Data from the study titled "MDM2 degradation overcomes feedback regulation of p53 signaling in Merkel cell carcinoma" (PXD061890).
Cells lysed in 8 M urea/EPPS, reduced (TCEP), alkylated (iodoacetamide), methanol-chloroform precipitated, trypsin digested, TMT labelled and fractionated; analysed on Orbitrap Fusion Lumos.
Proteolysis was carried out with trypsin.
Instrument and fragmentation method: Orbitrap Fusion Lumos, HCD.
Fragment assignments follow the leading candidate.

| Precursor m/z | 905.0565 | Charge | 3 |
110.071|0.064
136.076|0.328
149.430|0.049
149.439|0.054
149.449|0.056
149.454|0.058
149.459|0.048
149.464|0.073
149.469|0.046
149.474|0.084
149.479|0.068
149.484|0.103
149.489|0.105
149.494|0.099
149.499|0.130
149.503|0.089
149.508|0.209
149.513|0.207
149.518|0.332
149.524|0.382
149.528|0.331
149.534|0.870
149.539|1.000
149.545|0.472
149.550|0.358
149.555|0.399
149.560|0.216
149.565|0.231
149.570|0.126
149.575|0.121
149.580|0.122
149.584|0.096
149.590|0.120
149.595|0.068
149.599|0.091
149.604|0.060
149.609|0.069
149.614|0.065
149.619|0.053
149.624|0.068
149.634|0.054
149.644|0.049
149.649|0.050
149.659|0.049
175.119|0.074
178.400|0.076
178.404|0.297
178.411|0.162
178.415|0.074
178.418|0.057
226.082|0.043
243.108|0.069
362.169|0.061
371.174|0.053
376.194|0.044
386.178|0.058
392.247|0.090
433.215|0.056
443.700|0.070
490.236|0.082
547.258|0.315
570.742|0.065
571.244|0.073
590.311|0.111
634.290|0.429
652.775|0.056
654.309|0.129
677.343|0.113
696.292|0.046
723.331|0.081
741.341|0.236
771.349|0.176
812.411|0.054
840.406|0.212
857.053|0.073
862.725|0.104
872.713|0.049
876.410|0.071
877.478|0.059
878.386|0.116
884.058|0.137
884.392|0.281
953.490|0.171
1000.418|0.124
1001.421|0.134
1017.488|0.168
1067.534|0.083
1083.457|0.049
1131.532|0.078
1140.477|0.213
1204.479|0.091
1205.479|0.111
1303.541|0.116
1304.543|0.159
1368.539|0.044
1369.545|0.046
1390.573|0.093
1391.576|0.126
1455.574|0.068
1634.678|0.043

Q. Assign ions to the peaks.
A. y1 175.119, y4 376.194, y5 433.215, y6 490.236, y7 547.258, y8 634.290, y9 771.349, y9^2+ 386.178, y11 1000.418, y13 1204.479, b1 392.247, b3 654.309, b4 741.341, b6 1017.488, b7 1131.532, y12-64 1083.457, y13-64 1140.477, y14-64 1303.541, y15-64 1390.573, b3-64 590.311, b4-64 677.343, b4-18 723.331, b5-64 840.406, b6-64 953.490, b7-64 1067.534, immonium H 110.071, immonium Y 136.076, y11 isotope 1001.421, y13 isotope 1205.479, y14-64 isotope 1304.543, y15-64 isotope 1391.576

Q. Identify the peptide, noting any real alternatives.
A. [+304.2071]-SM[+15.9949]DSYLNQSYGM[+15.9949]DNHSGGGGGSR - 0.99

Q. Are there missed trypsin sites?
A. Zero missed sites.

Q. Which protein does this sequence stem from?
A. DBIRD complex subunit ZNF326 (ZNF326, Q5BKZ1), residues 48 to 70.

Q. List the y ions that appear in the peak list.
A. y1, y4, y5, y6, y7, y8, y9, y11 and y13.